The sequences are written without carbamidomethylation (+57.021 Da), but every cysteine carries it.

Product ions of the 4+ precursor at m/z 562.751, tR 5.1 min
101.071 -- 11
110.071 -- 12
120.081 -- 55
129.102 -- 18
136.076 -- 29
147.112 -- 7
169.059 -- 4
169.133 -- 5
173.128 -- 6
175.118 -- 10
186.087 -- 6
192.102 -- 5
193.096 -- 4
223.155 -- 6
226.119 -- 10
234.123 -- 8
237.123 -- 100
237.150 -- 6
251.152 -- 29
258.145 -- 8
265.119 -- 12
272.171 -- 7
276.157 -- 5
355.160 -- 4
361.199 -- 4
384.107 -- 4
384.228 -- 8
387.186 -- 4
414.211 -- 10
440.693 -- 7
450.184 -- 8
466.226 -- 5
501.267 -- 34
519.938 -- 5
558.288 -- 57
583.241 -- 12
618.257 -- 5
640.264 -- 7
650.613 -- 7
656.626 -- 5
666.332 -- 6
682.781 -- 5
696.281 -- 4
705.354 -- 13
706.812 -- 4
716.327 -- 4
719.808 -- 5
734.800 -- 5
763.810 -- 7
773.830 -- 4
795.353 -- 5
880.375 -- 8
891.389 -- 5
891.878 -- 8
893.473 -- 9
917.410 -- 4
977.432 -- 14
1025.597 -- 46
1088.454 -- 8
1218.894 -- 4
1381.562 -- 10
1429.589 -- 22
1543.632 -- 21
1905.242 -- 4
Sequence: TYGQNGHTHFGNDNFGPQEK [good, 90%]
Elemental formula: C97H134N30O33; Share of listed intensity explained: 60%; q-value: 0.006; Observed mass: 2246.975 Da; Order taken from the database: G3-D13, P17-Q18
Identified fragments: 147.112 is y1 +K, 276.157 is y2 +E, 501.267 is y4 +PQ, 558.288 is y5 +G, 705.354 is y6 +F, 716.327 is y19+++, 265.119 is b2 +TY, 1429.589 is b13, 1543.632 is b14 +N, 583.241 is b16+++ +FG, 129.102 is y1-H2O, 258.145 is y2-H2O, 387.186 is y3-NH3, 917.410 is y8-NH3, 1088.454 is y10-NH3, 891.389 is y16-NH3++, 763.810 is b14-NH3++, 237.123 is a2, 186.087 is int GQ, 226.119 is int PQ, 355.160 is int PQE, 101.071 is imm(Q), 110.071 is imm(H), 120.081 is imm(F), 136.076 is imm(Y)

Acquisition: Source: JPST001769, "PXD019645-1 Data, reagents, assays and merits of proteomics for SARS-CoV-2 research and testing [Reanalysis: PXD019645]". The digestion used trypsin. Measurements were performed with Orbitrap Fusion Lumos as the instrument.